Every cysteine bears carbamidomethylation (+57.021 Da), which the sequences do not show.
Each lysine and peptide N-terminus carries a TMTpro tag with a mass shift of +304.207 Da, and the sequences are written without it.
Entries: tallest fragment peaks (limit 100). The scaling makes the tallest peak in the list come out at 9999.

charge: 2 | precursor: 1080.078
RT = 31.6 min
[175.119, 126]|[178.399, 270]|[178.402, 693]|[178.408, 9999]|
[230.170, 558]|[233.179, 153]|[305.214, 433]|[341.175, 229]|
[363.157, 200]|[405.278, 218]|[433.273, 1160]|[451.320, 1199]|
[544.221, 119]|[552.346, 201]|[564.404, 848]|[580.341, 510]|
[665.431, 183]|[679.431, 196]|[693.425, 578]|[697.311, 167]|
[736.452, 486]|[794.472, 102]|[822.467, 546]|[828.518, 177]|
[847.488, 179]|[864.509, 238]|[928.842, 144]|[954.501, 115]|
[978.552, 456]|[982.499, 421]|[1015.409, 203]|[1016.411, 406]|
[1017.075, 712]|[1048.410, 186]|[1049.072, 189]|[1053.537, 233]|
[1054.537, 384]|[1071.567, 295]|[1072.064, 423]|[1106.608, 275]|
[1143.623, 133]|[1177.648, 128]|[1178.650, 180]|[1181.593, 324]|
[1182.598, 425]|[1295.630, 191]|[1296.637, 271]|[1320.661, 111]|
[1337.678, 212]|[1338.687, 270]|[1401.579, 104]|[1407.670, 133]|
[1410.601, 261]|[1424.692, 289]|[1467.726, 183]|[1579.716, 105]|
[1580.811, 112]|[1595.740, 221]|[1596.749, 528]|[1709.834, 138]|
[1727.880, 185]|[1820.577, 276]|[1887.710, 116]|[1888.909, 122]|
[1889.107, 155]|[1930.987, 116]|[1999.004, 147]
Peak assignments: 451.320: y1 +K, 564.404: y2 +I, 679.431: y3 +D, 736.452: y4 +G, 864.509: y5 +Q, 978.552: y6 +N, 1106.608: y7 +Q, 1177.648: y8 +A, 1337.678: y9 +C, 433.273: b1 +Q, 580.341: b2 +F, 693.425: b3 +L, 822.467: b4 +E, 982.499: b5 +C, 1053.537: b6 +A, 1181.593: b7 +Q, 1295.630: b8 +N, 1595.740: b11 +QGD, 847.488: y5-NH3, 1320.661: y9-NH3, 1709.834: y12-NH3, 405.278: a1, 552.346: a2, 665.431: a3, 794.472: a4, 954.501: a5, 1071.567: prec-NH3++, 305.214: cleaved tag, 1072.064: prec-NH3++ 13C, 1178.650: y8 13C, 1182.598: b7 13C, 1296.637: b8 13C, 1338.687: y9 13C
Top hit: QFLECAQNQGDIK
Conf.: firm, 99%
Modifications: only the fixed ones
Chemical formula: C81[13C]14H153N21[15N]4O29S
Calculated mass: 2158.1338 Da
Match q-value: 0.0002
Order taken from the database: none

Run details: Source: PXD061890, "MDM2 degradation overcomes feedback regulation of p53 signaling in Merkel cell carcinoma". This sample is of Homo sapiens origin. Protease: trypsin. The instrument in this experiment was Orbitrap Fusion Lumos; ions were fragmented by HCD.